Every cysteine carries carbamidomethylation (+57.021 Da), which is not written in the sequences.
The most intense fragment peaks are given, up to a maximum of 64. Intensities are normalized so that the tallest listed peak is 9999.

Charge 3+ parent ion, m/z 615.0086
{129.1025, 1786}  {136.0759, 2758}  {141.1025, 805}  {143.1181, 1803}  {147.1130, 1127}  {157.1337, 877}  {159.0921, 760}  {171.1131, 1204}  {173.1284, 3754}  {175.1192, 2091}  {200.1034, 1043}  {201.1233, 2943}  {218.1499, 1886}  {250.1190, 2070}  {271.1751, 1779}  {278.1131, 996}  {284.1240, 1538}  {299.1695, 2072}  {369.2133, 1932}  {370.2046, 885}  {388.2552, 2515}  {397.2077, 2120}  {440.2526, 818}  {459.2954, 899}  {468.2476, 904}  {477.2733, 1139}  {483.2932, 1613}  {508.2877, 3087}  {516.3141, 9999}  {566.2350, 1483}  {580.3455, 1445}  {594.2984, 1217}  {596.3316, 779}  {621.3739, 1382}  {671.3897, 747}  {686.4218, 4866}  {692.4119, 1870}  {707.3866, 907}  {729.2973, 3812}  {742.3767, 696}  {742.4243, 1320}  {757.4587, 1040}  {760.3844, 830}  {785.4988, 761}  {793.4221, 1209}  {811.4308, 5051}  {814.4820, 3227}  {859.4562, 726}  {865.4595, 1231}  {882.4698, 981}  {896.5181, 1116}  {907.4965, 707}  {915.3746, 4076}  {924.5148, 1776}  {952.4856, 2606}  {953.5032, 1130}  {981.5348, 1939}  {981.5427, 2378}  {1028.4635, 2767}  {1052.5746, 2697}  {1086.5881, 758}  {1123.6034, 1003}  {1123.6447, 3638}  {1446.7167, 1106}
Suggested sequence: unidentified

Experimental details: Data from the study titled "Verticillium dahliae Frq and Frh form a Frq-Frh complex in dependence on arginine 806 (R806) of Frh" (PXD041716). Sample organism: Verticillium dahliae JR2. Experimental condition: strain: JR2; material: mycelium; medium: simulated xylem medium; time: 2 days; extract: GFP pull-down eluate. Digestion: trypsin. Instrument used: Q Exactive HF. Fragment peaks have been charge-reduced to 1+ wherever their charge could be determined.